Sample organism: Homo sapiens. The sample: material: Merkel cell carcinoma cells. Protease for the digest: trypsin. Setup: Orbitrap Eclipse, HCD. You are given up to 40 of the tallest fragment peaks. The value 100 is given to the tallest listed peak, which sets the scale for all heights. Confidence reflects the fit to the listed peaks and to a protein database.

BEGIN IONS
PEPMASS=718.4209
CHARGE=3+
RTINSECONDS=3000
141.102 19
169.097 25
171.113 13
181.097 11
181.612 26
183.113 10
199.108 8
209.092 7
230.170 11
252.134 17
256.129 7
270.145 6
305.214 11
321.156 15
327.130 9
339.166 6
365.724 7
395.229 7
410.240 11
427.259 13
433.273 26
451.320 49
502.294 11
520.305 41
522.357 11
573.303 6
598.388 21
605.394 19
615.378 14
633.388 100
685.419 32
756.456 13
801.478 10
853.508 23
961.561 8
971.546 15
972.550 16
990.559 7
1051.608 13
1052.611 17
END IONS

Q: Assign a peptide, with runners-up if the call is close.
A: [+304.2071]-QSLPATSIPTPASFK[+304.2071]
Conf.: 0.99

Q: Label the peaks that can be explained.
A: 451.32 (y1 +K[+304.2071]), 598.39 (y2 +F), 685.42 (y3 +S), 756.46 (y4 +A), 853.51 (y5 +P), 427.26 (y5^2), 1051.61 (y7 +PT), 433.27 (b1 +[+304.2071]-Q), 520.31 (b2 +S), 633.39 (b3 +L), 801.48 (b5 +PA), 502.29 (b2-18), 615.38 (b3-18), 971.55 (b7-18), 605.39 (a3), 141.10 (int PA-28), 169.10 (int PA), 171.11 (int PT-28), 181.10 (int PT-18), 199.11 (int PT), 252.13 (int PAT-18), 256.13 (int PAS), 270.15 (int PAT), 305.21 (whole tag), 972.55 (b7-18 isotope)

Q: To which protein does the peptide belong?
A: E3 SUMO-protein ligase RanBP2 (RANBP2, P49792), residues 1508 to 1522.

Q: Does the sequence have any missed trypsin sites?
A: Count: 0.

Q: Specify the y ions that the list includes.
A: y1, y2, y3, y4, y5 and y7.